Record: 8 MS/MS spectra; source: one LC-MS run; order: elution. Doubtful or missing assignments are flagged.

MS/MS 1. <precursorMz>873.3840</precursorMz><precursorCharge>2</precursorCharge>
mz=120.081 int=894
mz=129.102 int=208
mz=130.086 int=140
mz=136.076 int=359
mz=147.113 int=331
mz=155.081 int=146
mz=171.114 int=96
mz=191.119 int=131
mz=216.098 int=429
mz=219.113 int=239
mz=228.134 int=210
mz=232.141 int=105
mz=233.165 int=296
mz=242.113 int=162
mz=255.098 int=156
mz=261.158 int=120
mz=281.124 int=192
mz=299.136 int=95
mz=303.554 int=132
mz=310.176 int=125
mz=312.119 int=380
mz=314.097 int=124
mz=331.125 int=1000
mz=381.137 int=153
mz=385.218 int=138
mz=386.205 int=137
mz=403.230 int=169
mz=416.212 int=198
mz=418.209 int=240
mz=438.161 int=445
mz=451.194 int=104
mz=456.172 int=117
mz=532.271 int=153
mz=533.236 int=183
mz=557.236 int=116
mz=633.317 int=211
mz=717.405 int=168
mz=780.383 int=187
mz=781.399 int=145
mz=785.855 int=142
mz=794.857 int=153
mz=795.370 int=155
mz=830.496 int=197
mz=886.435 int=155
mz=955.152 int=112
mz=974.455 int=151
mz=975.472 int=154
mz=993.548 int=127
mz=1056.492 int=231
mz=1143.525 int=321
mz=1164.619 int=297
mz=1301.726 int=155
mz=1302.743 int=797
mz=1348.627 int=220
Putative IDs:
- [Formyl]-EPGSGFSFEFTEQQK [0.90]
Elemental formula: C78H108N18O28 | Precursor error: -2.6 ppm | Matched intensity: 42%
Labelled peaks: 120.08 -> imm(F), 129.10 -> y1-H2O, 130.09 -> y1-NH3, 147.11 -> y1, 242.11 -> int. PGS, 255.10 -> b2, 299.14 -> int. PGSG, 312.12 -> b3, 381.14 -> b4-H2O, 385.22 -> y3-H2O, 386.21 -> y3-NH3, 403.23 -> y3, 438.16 -> b5-H2O, 456.17 -> b5, 532.27 -> y4, 533.24 -> int. PGSGFS, 633.32 -> y5, 780.38 -> y6, 785.86 -> y14-H2O 2+, 794.86 -> y14 2+, 1056.49 -> y8, 1143.53 -> y9

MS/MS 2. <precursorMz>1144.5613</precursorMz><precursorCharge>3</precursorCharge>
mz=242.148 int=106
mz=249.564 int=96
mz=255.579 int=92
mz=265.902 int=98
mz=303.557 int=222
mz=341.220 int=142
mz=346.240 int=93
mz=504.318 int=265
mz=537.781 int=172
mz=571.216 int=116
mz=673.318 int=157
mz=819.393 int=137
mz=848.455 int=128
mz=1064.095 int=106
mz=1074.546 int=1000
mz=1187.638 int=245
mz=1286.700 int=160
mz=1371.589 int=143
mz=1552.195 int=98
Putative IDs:
- TAEEFLQQM[Oxidation]NYSTNTQIQVLPEGGETPIFK with an M+2 precursor [0.55]
Labelled peaks: 242.15 -> int. LQ, 341.22 -> int. IQV, 504.32 -> y4, 537.78 -> y10 2+, 673.32 -> b6-H2O, 819.39 -> b7, 848.46 -> y8, 1074.55 -> y10, 1187.64 -> y11, 1286.70 -> y12, 1371.59 -> b11

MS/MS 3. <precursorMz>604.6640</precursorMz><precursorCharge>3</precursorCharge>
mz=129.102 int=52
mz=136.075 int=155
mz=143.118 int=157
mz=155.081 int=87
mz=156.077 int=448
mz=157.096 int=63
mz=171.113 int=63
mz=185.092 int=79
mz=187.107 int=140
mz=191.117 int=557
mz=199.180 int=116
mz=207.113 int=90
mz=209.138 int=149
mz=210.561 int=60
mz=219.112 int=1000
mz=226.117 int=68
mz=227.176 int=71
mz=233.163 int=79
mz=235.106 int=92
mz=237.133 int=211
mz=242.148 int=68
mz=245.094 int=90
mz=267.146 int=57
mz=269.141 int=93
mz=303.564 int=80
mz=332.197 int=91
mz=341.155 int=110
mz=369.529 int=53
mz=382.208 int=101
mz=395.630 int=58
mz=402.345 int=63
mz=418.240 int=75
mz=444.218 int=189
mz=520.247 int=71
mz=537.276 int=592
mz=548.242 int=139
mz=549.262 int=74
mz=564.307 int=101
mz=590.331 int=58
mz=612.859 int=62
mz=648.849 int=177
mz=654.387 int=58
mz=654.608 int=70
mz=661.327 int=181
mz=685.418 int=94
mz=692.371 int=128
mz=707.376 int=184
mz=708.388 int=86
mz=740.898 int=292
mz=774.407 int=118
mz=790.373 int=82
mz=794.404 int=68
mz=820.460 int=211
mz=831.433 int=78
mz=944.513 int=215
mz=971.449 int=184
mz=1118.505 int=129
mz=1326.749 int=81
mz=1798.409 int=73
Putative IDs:
- FALPSPEHILGLPVGQH [0.99]
Elemental formula: C85H130N22O22 | Precursor error: -1.6 ppm | Matched intensity: 59% | Peptide ends: one end was not made by the enzyme
Labelled peaks: 129.10 -> int. VG-CO, 143.12 -> int. LG-CO, 156.08 -> y1, 157.10 -> int. VG, 171.11 -> int. LG, 185.09 -> int. PS, 191.12 -> a2, 199.18 -> int. IL-CO, 219.11 -> b2, 227.18 -> int. IL, 269.14 -> y5 2+, 332.20 -> b3, 341.16 -> y3, 382.21 -> int. PVGQ, 520.25 -> y5-NH3, 537.28 -> y5, 548.24 -> int. PSPEH, 590.33 -> int. PEHIL, 648.85 -> y12 2+, 661.33 -> int. PSPEHI, 692.37 -> y13 2+, 707.38 -> y7, 740.90 -> y14 2+, 820.46 -> y8

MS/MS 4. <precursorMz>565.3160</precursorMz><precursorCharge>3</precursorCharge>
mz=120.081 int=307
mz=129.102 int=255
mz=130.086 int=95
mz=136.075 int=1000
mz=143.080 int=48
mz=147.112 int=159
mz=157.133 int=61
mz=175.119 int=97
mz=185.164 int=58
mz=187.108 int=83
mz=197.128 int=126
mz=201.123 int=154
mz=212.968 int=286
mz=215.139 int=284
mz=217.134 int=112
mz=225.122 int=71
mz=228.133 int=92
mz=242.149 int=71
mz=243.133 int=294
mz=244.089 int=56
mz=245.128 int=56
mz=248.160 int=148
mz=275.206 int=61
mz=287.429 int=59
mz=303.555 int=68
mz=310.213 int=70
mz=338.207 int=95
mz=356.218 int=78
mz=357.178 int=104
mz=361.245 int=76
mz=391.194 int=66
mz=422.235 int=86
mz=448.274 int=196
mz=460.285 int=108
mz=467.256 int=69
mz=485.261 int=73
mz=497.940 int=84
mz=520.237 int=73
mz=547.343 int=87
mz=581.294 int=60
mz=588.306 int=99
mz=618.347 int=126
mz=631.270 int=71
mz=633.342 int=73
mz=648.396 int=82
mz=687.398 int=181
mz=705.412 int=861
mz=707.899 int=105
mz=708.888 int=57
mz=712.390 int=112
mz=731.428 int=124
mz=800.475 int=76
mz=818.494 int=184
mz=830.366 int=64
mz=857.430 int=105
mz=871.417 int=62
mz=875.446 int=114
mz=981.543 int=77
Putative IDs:
- ELIELNYLGTVSLTK with an M+1 precursor [0.90]
Elemental formula: C77H129N17O25 | Matched intensity: 67%
Labelled peaks: 129.10 -> y1-H2O, 130.09 -> y1-NH3, 136.08 -> imm(Y), 147.11 -> y1, 187.11 -> int. VS, 201.12 -> int. TV, 215.14 -> a2, 225.12 -> b2-H2O, 228.13 -> int. LN, 243.13 -> b2, 248.16 -> y2, 338.21 -> b3-H2O, 356.22 -> b3, 357.18 -> int. ELN, 361.25 -> y3, 391.19 -> int. LNY, 448.27 -> y4, 467.26 -> b4-H2O, 485.26 -> b4, 520.24 -> int. ELNY, 547.34 -> y5, 648.40 -> y6, 687.40 -> y7-H2O, 705.41 -> y7, 712.39 -> b6, 800.48 -> y8-H2O, 818.49 -> y8, 857.43 -> b7-H2O, 875.45 -> b7, 981.54 -> y9

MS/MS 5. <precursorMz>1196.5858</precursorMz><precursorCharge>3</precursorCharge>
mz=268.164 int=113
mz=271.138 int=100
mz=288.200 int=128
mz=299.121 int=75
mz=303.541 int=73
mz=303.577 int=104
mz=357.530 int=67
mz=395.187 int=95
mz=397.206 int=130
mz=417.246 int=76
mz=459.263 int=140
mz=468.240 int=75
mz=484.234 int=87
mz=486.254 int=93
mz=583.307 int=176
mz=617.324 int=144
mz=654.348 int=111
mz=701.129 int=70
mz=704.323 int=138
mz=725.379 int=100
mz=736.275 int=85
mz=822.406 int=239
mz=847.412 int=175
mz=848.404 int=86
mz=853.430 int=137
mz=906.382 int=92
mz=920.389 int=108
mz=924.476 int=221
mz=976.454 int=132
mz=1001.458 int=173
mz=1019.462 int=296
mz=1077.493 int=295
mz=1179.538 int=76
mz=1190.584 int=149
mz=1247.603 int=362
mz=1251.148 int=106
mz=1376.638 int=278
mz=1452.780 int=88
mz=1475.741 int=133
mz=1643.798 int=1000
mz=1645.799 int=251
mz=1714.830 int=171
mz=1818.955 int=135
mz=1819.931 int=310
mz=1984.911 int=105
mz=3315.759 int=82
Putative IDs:
- GLLSDSMTDVPVDTAVAAQAPAVEGLTETEAEELR with an M+2 precursor [0.85]
- GLLSDSMTDVPVDTAVAAQ[Deamidated]APAVEGLTETEAEELR with an M+1 precursor [0.05]
The extra dalton could be deamidation or an isotope peak.
Elemental formula: C151H249N39O59S | Matched intensity: 63%
Labelled peaks (first sequence): 268.16 -> int. PAV, 271.14 -> int. AAQ, 288.20 -> y2, 397.21 -> int. PAVE, 417.25 -> y3, 468.24 -> b5-H2O, 484.23 -> int. PVDTA, 486.25 -> b5, 583.31 -> int. PVDTAV, 617.32 -> y5, 704.32 -> b7, 822.41 -> y15 2+, 847.41 -> y7, 920.39 -> b9, 976.45 -> y8, 1001.46 -> b10-H2O, 1019.46 -> b10, 1077.49 -> y9, 1190.58 -> y10, 1247.60 -> y11, 1376.64 -> y12, 1643.80 -> y15, 1714.83 -> y16

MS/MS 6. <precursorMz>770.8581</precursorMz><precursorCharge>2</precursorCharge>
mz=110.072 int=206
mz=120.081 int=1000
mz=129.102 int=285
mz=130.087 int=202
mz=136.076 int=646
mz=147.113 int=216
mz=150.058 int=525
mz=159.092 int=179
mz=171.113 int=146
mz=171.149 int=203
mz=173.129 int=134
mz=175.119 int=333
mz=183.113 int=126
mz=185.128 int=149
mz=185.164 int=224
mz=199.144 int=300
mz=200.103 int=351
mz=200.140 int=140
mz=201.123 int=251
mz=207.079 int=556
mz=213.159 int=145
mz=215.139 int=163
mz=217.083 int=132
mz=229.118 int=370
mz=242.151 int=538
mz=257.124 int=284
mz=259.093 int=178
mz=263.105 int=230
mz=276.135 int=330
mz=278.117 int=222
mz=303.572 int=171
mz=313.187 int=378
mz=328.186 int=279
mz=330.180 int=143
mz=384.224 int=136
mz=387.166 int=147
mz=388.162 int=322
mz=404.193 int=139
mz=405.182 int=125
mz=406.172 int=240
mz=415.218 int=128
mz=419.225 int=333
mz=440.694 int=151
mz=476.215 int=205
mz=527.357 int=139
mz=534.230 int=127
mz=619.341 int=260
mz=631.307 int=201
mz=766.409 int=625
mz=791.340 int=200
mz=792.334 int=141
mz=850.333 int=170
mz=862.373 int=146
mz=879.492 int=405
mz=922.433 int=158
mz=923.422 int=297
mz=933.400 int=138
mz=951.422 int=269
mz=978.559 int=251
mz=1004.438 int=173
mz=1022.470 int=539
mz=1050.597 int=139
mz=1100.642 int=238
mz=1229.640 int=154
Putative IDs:
- EEFQQFAAALQAGM [0.99]
Elemental formula: C68H101N17O22S | Precursor error: -0.7 ppm | Matched intensity: 36% | Peptide ends: one end was not made by the enzyme
Labelled peaks: 120.08 -> imm(F), 150.06 -> y1, 207.08 -> y2, 257.12 -> int. QAG, 259.09 -> b2, 278.12 -> y3, 313.19 -> int. ALQ, 384.22 -> int. AALQ, 388.16 -> y4-H2O, 404.19 -> int. FQQ, 406.17 -> y4, 791.34 -> b6-H2O, 792.33 -> b6-NH3, 862.37 -> b7-H2O, 923.42 -> a8, 933.40 -> b8-H2O, 951.42 -> b8, 1004.44 -> b9-H2O, 1022.47 -> b9

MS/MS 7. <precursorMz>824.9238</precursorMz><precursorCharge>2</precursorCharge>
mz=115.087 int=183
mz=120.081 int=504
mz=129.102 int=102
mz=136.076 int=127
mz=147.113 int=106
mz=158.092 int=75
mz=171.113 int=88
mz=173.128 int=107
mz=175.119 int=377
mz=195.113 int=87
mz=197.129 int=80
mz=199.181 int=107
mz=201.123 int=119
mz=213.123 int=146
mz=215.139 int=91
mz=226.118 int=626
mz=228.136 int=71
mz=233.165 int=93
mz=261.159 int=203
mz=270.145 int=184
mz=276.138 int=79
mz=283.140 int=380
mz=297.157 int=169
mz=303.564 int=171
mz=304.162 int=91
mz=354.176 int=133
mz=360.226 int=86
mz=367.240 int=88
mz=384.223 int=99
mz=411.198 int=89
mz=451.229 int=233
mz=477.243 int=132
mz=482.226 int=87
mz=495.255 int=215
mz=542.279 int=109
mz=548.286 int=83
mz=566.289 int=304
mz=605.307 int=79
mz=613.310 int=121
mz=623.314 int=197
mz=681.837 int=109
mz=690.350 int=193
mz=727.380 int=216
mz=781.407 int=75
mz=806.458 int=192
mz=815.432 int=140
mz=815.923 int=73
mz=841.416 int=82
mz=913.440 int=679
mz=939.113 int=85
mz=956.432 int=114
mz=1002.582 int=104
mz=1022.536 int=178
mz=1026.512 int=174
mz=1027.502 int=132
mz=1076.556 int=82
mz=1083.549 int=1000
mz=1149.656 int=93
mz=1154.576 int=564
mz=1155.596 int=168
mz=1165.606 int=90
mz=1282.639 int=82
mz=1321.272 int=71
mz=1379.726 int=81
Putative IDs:
- [Formyl]-LAGPQAGLGEYLFER [0.80]
Labelled peaks: 120.08 -> imm(F), 136.08 -> imm(Y), 158.09 -> y1-NH3, 171.11 -> int. GL, 175.12 -> y1, 195.11 -> b2-H2O, 213.12 -> b2, 226.12 -> int. PQ, 233.17 -> int. LF-CO, 261.16 -> int. LF, 270.15 -> b3, 283.14 -> int. GPQ, 297.16 -> int. PQA, 304.16 -> y2, 354.18 -> int. AGPQ, 451.23 -> y3, 477.24 -> b5-H2O, 495.26 -> b5, 542.28 -> y9 2+, 548.29 -> b6-H2O, 566.29 -> b6, 605.31 -> b7-H2O, 623.31 -> b7, 681.84 -> y12-NH3 2+, 690.35 -> y12 2+, 727.38 -> y5, 815.92 -> p-H2O 2+, 913.44 -> y7, 1026.51 -> y8, 1083.55 -> y9, 1154.58 -> y10, 1282.64 -> y11

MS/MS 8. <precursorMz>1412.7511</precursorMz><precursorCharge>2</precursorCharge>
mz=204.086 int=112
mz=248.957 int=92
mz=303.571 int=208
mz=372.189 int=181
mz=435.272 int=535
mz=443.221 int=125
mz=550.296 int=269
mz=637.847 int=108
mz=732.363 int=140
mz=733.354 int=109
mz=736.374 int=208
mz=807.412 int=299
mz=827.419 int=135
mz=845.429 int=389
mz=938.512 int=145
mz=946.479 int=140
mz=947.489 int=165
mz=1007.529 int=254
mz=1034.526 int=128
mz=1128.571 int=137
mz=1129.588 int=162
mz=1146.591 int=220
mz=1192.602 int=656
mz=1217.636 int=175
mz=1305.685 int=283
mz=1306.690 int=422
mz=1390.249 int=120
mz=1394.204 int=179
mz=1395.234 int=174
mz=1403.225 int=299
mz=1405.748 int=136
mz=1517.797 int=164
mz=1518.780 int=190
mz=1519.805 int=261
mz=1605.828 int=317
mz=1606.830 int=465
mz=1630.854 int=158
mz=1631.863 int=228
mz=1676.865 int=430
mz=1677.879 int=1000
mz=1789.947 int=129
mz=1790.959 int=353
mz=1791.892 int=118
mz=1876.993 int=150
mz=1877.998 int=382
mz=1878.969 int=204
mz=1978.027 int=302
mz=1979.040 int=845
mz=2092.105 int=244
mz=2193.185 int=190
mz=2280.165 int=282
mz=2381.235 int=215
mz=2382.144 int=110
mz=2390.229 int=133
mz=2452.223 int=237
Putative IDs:
- KQDATSTITSIASNVIGQSLAWDFIR with an M+2 precursor [0.90]
Elemental formula: C124H200N34O41 | Matched intensity: 71%
Labelled peaks: 372.19 -> b3, 435.27 -> y3, 443.22 -> b4, 550.30 -> y4, 736.37 -> y5, 807.41 -> y6, 827.42 -> b8-H2O, 845.43 -> b8, 946.48 -> b9, 947.49 -> b9 isotope, 1007.53 -> y8, 1128.57 -> b11-H2O, 1146.59 -> b11, 1192.60 -> y10, 1217.64 -> b12, 1305.69 -> y11, 1306.69 -> y11 isotope, 1403.23 -> p-NH3 2+, 1518.78 -> y13, 1605.83 -> y14, 1606.83 -> y14 isotope, 1630.85 -> b16, 1631.86 -> b16 isotope, 1676.87 -> y15, 1677.88 -> y15 isotope, 1789.95 -> y16, 1790.96 -> y16 isotope, 1876.99 -> y17, 1878.00 -> y17 isotope, 1978.03 -> y18, 1979.04 -> y18 isotope

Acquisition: Organism of origin: Bos taurus. Sample conditions: strain: German Holstein; material: kidney cortex and medulla; medium: total mixed ration, 15% crude protein. Proteolysis: trypsin. The instrument used was Q Exactive HF.